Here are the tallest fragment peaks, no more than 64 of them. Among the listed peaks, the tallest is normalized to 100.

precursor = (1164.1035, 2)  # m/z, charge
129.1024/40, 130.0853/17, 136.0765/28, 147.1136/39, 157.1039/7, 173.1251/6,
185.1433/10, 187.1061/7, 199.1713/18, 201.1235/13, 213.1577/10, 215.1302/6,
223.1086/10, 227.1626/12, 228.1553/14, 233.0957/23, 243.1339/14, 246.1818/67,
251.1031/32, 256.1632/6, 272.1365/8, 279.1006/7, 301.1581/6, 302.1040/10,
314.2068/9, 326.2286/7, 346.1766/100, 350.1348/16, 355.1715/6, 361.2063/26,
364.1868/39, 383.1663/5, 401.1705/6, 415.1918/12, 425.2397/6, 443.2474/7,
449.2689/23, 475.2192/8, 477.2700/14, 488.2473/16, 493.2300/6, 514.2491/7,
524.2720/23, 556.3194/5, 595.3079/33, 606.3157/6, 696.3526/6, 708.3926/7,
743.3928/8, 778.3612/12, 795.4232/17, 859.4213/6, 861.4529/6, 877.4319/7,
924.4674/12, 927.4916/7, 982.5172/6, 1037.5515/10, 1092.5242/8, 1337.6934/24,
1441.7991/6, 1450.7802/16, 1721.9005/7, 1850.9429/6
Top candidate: YSLIEGDVLGDKLESIAYDVK (99%)
Chemical formula: C105H167N23O36
Backbone bonds with an ion: 16 of 20
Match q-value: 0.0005
Residues whose order the peaks leave open: Y1-S2, G6-D7, G10-K12
Fragment annotation: y1+ = 147.1136; y2+ = 246.1818; y3+ = 361.2063; y4+ = 524.2720; y5+ = 595.3079; y6+ = 708.3926; y7+ = 795.4232; y8+ = 924.4674; y9+ = 1037.5515; y12+ = 1337.6934; y13+ = 1450.7802; y16+ = 1721.9005; y16++ = 861.4529; y17+ = 1850.9429; y18++ = 982.5172; b2+ = 251.1031; b3+ = 364.1868; b4+ = 477.2700; b5+ = 606.3157; b7+ = 778.3612; b8+ = 877.4319; y1-H2O+ = 129.1024; y1-NH3+ = 130.0853; b2-H2O+ = 233.0957; b3-H2O+ = 346.1766; b8-H2O+ = 859.4213; a2+ = 223.1086; int SL = 201.1235; int IE = 243.1339; int SLI = 314.2068; int AYD = 350.1348; int SLIE = 443.2474; immonium Y = 136.0765

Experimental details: Source species: Solanum tuberosum. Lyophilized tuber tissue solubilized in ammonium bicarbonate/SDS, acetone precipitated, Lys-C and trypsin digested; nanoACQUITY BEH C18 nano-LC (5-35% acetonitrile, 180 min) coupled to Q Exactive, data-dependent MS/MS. The sample: material: tuber tissue. Proteins were subjected to digestion with trypsin. The mass spectrometer used for acquisition was Q Exactive.